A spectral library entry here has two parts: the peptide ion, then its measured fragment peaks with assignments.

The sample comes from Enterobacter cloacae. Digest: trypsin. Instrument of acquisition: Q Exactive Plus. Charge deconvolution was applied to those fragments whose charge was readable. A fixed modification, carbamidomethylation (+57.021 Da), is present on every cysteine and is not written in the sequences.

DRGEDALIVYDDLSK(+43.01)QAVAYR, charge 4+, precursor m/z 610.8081
173.129 2 int LS-CO
175.119 7 y1
185.129 2 int AL
185.165 3 int IV-CO
201.123 3 int LS
213.160 1 int IV
215.140 1
221.085 5
226.118 1
229.119 2 int DL
235.145 3
239.096 15
251.103 1 int YD-CO
279.098 1 int YD
285.011 6
299.061 16
317.067 4
338.182 5 y2
344.144 1 int DDL
355.070 100
371.101 3
373.082 7
379.177 2 b7 2+
394.126 10 int YDD
409.221 18 y3
415.037 6
418.996 3
456.710 2
461.210 2
489.058 2
493.193 2 int VYDD
508.289 14 y4
513.267 2
573.229 9 b5
579.328 21 y5
607.299 2
608.280 2
644.266 20 b6
690.353 2 y6-NH3
707.386 20 y6
709.370 1
714.862 3
729.351 7 b13-H2O 2+
733.355 2
757.350 56 b7
763.426 2
764.406 2
774.390 2
795.405 2
842.441 5 y14 2+
855.386 2
861.460 1 y7-NH3
866.436 4
870.433 34 b8
878.481 2 y7
922.516 2
931.463 3 b16 2+
948.495 9 y8-NH3
965.515 8 y8
969.511 8 b9
1061.546 2
1139.562 7
1238.633 2
1291.643 2 y11-NH3
P(correct): 90%